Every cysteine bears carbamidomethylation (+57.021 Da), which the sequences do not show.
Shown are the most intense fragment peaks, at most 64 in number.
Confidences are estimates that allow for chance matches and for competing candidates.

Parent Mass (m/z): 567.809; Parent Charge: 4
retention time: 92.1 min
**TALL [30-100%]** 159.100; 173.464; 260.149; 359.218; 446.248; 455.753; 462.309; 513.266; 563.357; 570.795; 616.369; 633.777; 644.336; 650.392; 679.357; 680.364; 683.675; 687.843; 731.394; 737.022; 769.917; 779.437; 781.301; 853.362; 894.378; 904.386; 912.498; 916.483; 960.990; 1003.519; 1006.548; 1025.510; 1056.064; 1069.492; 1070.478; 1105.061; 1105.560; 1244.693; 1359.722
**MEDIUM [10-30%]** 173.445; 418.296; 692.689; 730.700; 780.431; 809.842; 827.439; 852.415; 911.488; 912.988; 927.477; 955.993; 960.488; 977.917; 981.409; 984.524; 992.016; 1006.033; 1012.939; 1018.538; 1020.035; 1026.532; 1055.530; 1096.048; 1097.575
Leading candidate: LTALAEDRPLFDGPGRPSVTR (confidence 90%)
Modified residues: none
Monoisotopic mass: 2267.2022 Da
Intensity explained: 34%
Bond coverage: 9 of 20
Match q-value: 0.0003
Source protein: Pre-mRNA cleavage complex 2 protein Pcf11 (Pcf11, G3X9Z4)
Protein positions: 742-762
Taxon: Mus musculus
Measured neutral mass: 2267.207 Da
Residues whose order the peaks leave open: L1-L4, A5-E6, R8-F11, G13-P17
What each peak is:
* 159.10 = z1+ +R
* 260.15 = z2+ +T
* 359.22 = z3+ +V
* 446.25 = z4+ +S
* 455.75 = z9++
* 1025.51 = z10+ +D
* 513.27 = z10++
* 769.92 = z14++
* 827.44 = z15++ +D
* 927.48 = z17++ +AE
* 616.37 = c6+
* 731.39 = c7+ +D
* 1244.69 = c11+
* 1359.72 = c12+ +D
* 680.36 = c12++
* 912.50 = c17++
* 955.99 = c18++ +S
* 1056.06 = c20++ +VT
* 1026.53 = z10+H+

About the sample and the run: Organism: Mus musculus. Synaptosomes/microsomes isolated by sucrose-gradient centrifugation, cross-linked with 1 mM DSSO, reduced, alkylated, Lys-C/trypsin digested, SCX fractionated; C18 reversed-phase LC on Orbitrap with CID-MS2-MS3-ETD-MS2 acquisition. Experimental condition: run type: fraction series; strain: C57BL/6; material: cerebellum; extract: synaptosome fraction; treatment: DSSO cross-linking; fraction: SCX fraction 18. Digestion enzyme: trypsin. The mass spectrometer used was LTQ Orbitrap Elite, with ETD as the fragmentation method.